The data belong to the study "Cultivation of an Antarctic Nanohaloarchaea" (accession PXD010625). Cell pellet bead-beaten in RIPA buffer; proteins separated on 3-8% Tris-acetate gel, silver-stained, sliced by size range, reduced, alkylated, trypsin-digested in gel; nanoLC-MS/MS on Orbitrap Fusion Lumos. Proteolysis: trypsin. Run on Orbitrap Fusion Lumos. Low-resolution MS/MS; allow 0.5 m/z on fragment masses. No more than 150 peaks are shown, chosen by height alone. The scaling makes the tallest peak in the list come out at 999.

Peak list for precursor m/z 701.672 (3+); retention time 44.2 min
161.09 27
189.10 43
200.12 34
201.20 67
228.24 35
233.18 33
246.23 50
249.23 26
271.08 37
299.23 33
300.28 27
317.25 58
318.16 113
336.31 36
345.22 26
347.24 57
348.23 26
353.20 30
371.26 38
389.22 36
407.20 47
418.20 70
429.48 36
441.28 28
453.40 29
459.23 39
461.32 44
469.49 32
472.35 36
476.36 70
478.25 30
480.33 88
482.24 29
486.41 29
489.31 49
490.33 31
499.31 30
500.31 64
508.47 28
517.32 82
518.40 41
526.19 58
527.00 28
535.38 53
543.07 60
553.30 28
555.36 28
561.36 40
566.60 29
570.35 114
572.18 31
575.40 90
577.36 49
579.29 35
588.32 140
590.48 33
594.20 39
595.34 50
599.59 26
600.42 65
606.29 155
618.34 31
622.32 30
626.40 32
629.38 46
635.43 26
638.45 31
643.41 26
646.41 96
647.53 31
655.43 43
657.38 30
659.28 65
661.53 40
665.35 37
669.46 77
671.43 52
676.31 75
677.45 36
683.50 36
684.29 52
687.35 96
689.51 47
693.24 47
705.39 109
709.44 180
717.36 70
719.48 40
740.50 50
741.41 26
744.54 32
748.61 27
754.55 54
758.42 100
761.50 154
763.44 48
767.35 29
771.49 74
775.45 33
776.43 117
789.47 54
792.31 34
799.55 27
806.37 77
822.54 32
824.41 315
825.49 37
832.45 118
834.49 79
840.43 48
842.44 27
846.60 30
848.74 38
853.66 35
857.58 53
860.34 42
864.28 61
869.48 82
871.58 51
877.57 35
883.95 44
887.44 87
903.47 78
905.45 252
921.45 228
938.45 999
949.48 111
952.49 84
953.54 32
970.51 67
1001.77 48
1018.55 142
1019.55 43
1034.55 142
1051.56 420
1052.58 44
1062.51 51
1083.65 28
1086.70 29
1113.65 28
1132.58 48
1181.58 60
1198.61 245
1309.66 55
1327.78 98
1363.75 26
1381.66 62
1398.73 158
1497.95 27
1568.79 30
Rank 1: STFAQAVAEFLNDNDYAVK
Estimated confidence: very high, 99%
Chemical formula: C94H139N23O32 | Monoisotopic mass: 2101.9956 Da | Share of listed intensity explained: 46% | Bond coverage: 15 of 18 | Precursor neutral mass: 2101.994 Da | Stretches of unproven order: S1-T2, F3-A4, V18-K19
Annotated peaks: 246.23 -> y2; 317.25 -> y3; 480.33 -> y4; 595.34 -> y5; 709.44 -> y6; 824.41 -> y7; 938.45 -> y8; 1051.56 -> y9; 1198.61 -> y10; 1327.78 -> y11; 1398.73 -> y12; 1568.79 -> y14; 189.10 -> b2; 407.20 -> b4; 535.38 -> b5; 606.29 -> b6; 705.39 -> b7; 776.43 -> b8; 905.45 -> b9; 228.24 -> y2-H2O; 577.36 -> y5-H2O; 806.37 -> y7-H2O; 921.45 -> y8-NH3; 318.16 -> b3-H2O; 588.32 -> b6-H2O; 687.35 -> b7-H2O; 758.42 -> b8-H2O; 887.44 -> b9-H2O; 161.09 -> a2; 517.32 -> b5-H2O or y9-H2O++; 1034.55 -> b10-H2O or y9-NH3; 825.49 -> y7 M+1